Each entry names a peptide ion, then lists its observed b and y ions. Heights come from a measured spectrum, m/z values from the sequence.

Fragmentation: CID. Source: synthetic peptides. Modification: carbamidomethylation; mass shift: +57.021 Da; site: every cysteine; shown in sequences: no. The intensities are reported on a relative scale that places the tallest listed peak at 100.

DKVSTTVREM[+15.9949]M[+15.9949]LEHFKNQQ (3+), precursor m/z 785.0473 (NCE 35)
244.129 [6.8%] b2
259.140 [0.7%] y4^2
266.142 [0.8%] b5^2
275.135 [2.6%] y2
343.198 [14.4%] b3
366.200 [1.2%] b7^2
389.178 [3.6%] y3
401.204 [4.1%] y6^2
430.230 [3.3%] b4
444.251 [1.9%] b8^2
465.725 [0.4%] y7^2
508.772 [1.6%] b9^2
517.273 [6.7%] y4
522.267 [1.1%] y8^2
531.277 [1.4%] b5
582.290 [0.7%] b10^2
632.325 [1.5%] b6
655.808 [6.3%] b11^2
664.341 [16.5%] y5
669.302 [10.3%] y10^2
712.350 [12.7%] b12^2
731.393 [16.3%] b7
733.824 [3.6%] y11^2
776.871 [24.5%] b13^2
801.400 [15.2%] y6
845.400 [14.5%] b14^2
861.409 [9.4%] y13^2
887.495 [6.1%] b8
911.932 [7.1%] y14^2
918.935 [12.1%] b15^2
930.443 [15.1%] y7
962.456 [9.0%] y15^2
982.982 [24.0%] b16^2
1005.972 [100.0%] y16^2
1016.537 [6.1%] b9
1040.004 [21.3%] b17^2
1043.527 [2.9%] y8
1055.506 [83.0%] y17^2
1119.554 [0.9%] y18^2
1163.573 [0.8%] b10
1190.562 [0.8%] y9
1310.608 [1.6%] b11
1337.598 [0.6%] y10
1423.692 [3.6%] b12
1466.640 [0.1%] y11
1552.734 [1.4%] b13
1622.741 [0.3%] y12
1721.810 [0.1%] y13

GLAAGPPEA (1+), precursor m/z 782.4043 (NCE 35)
219.098 [0.1%] y2
242.150 [0.1%] b3
313.187 [0.1%] b4
316.150 [11.8%] y3
370.208 [0.3%] b5
413.203 [100.0%] y4
467.261 [6.0%] b6
470.225 [38.9%] y5
541.262 [23.8%] y6
564.314 [1.9%] b7
612.299 [15.9%] y7
693.357 [26.5%] b8
725.383 [0.2%] y8

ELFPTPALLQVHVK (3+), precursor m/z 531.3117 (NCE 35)
192.124 [0.1%] y3^2
241.658 [0.1%] y4^2
243.134 [11.9%] b2
246.181 [1.6%] y2
362.229 [1.2%] y6^2
383.240 [1.5%] y3
390.202 [8.5%] b3
418.771 [1.1%] y7^2
454.290 [0.8%] y8^2
482.309 [2.7%] y4
487.255 [0.1%] b4
502.816 [1.2%] y9^2
553.340 [29.1%] y10^2
588.303 [0.1%] b5
610.367 [3.8%] y5
673.877 [1.0%] b12^2
675.401 [100.0%] y12^2
685.356 [0.1%] b6
723.411 [3.4%] b13^2
723.451 [3.4%] y6
731.943 [1.1%] y13^2
756.393 [0.3%] b7
836.535 [0.7%] y7
869.477 [0.4%] b8
907.572 [0.7%] y8
982.561 [0.1%] b9
1004.625 [2.2%] y9

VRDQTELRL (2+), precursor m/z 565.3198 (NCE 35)
250.135 [0.2%] b4^2
256.177 [8.2%] b2
288.203 [26.0%] y2
316.192 [0.3%] y5^2
365.180 [0.8%] b6^2
371.204 [22.5%] b3
380.222 [0.2%] y6^2
401.287 [95.1%] y3
421.722 [1.5%] b7^2
499.262 [8.2%] b4
499.773 [60.8%] b8^2
515.786 [3.8%] y8^2
530.330 [4.0%] y4
600.310 [5.5%] b5
631.377 [4.4%] y5
729.353 [100.0%] b6
759.436 [24.3%] y6
842.437 [12.9%] b7
874.463 [23.9%] y7
998.538 [0.6%] b8

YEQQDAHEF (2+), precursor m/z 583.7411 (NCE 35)
166.086 [0.3%] y1
293.113 [59.8%] b2
295.129 [4.4%] y2
421.172 [30.1%] b3
432.188 [29.1%] y3
436.680 [4.2%] b7^2
437.688 [52.1%] y7^2
501.202 [59.5%] b8^2
502.209 [15.1%] y8^2
503.225 [48.4%] y4
549.230 [24.6%] b4
618.252 [49.2%] y5
664.257 [30.7%] b5
735.294 [12.7%] b6
746.310 [55.9%] y6
872.353 [17.9%] b7
874.369 [100.0%] y7
1001.396 [7.7%] b8
1003.412 [9.8%] y8

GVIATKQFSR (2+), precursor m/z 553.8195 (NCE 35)
157.097 [0.5%] b2
175.119 [2.6%] y1
262.151 [3.9%] y2
270.181 [19.5%] b3
333.190 [2.0%] y5^2
341.218 [8.0%] b4
349.713 [0.1%] b7^2
383.714 [10.4%] y6^2
409.219 [14.8%] y3
419.233 [41.9%] y7^2
423.248 [0.2%] b8^2
442.266 [9.2%] b5
466.764 [16.8%] b9^2
475.775 [100.0%] y8^2
525.309 [4.8%] y9^2
537.278 [49.1%] y4
570.361 [1.3%] b6
665.373 [39.7%] y5
698.420 [5.7%] b7
766.421 [64.3%] y6
837.458 [56.7%] y7
845.488 [3.2%] b8
932.520 [4.1%] b9
950.542 [13.5%] y8

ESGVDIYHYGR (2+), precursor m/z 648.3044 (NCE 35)
217.082 [1.2%] b2
232.140 [19.1%] y2
274.103 [3.6%] b3
348.167 [3.7%] y5^2
373.172 [5.8%] b4
395.204 [36.0%] y3
404.709 [10.9%] y6^2
451.206 [2.2%] b8^2
462.222 [16.6%] y7^2
488.199 [9.5%] b5
511.756 [6.8%] y8^2
532.263 [66.3%] y4
540.267 [59.6%] y9^2
561.249 [5.2%] b10^2
583.783 [45.4%] y10^2
601.283 [17.3%] b6
695.326 [100.0%] y5
764.346 [11.6%] b7
808.410 [45.6%] y6
901.405 [17.1%] b8
923.437 [53.6%] y7
1022.505 [5.5%] y8
1064.468 [15.2%] b9
1079.527 [5.0%] y9
1121.490 [4.3%] b10
1166.559 [0.4%] y10

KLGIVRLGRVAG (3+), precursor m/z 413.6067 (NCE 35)
147.076 [0.2%] y2
150.108 [0.1%] b3^2
242.186 [1.1%] b2
246.145 [0.1%] y3
256.184 [0.1%] b5^2
286.679 [0.2%] y6^2
299.208 [0.1%] b3
334.234 [0.8%] b6^2
364.730 [0.7%] y7^2
390.776 [0.4%] b7^2
402.246 [4.0%] y4
414.264 [0.4%] y8^2
459.267 [0.8%] y5
470.806 [1.7%] y9^2
497.338 [0.2%] b9^2
499.317 [67.7%] y10^2
511.360 [0.1%] b5
555.859 [100.0%] y11^2
572.352 [1.7%] y6
582.390 [0.5%] b11^2
667.461 [0.1%] b6
728.453 [0.1%] y7

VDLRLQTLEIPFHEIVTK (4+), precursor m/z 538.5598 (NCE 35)
174.118 [0.3%] y3^2
215.103 [49.0%] b2
242.648 [5.3%] b4^2
248.160 [2.2%] y2
295.181 [4.0%] y5^2
299.190 [2.5%] b5^2
324.183 [6.4%] y8^3
328.187 [3.6%] b3
347.229 [2.5%] y3
361.878 [1.7%] y9^3
363.219 [30.0%] b6^2
363.711 [30.0%] y6^2
404.892 [8.9%] y10^3
413.743 [18.4%] b7^2
437.245 [5.9%] y7^2
442.587 [18.4%] y11^3
460.313 [5.9%] y4
470.285 [15.3%] b8^2
484.288 [7.7%] b4
485.771 [97.1%] y8^2
518.956 [15.1%] y13^3
521.628 [31.7%] b13^3
542.313 [14.2%] y9^2
556.650 [2.6%] y14^3
564.642 [1.6%] b14^3
589.356 [9.7%] y5
591.348 [7.7%] b10^2
597.372 [25.6%] b5
602.337 [5.9%] b15^3
635.359 [6.4%] b16^3
639.874 [1.8%] b11^2
663.377 [28.4%] y11^2
713.901 [100.0%] y12^2
725.430 [13.5%] b6
726.414 [14.5%] y6
777.930 [2.7%] y13^2
826.478 [13.5%] b7
834.472 [6.7%] y14^2
846.459 [2.0%] b14^2
873.483 [4.1%] y7
903.001 [4.4%] b15^2
912.523 [1.2%] y15^2
939.562 [2.3%] b8
952.536 [3.4%] b16^2
970.536 [27.4%] y8
1003.060 [0.1%] b17^2
1026.578 [0.1%] y17^2
1068.605 [1.9%] b9
1083.620 [2.9%] y9
1181.689 [0.4%] b10
1212.662 [1.3%] y10

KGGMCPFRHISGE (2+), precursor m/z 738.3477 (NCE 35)
243.145 [0.8%] b3
292.114 [2.4%] y3
316.138 [2.3%] b6^2
374.186 [1.7%] b4
405.198 [8.2%] y4
423.217 [4.1%] y7^2
467.723 [4.8%] b8^2
534.216 [11.0%] b5
536.252 [19.3%] b9^2
542.257 [14.7%] y5
592.794 [70.8%] b10^2
617.279 [8.9%] y10^2
631.269 [5.7%] b6
636.310 [16.4%] b11^2
645.790 [29.1%] y11^2
664.821 [100.0%] b12^2
674.300 [56.2%] y12^2
698.358 [18.9%] y6
778.337 [4.3%] b7
845.426 [3.7%] y7
934.439 [14.0%] b8
942.479 [57.6%] y8
1071.498 [16.1%] b9
1102.510 [24.7%] y9
1184.582 [1.1%] b10
1233.550 [5.8%] y10
1290.572 [1.0%] y11
1328.635 [2.0%] b12
1347.593 [11.4%] y12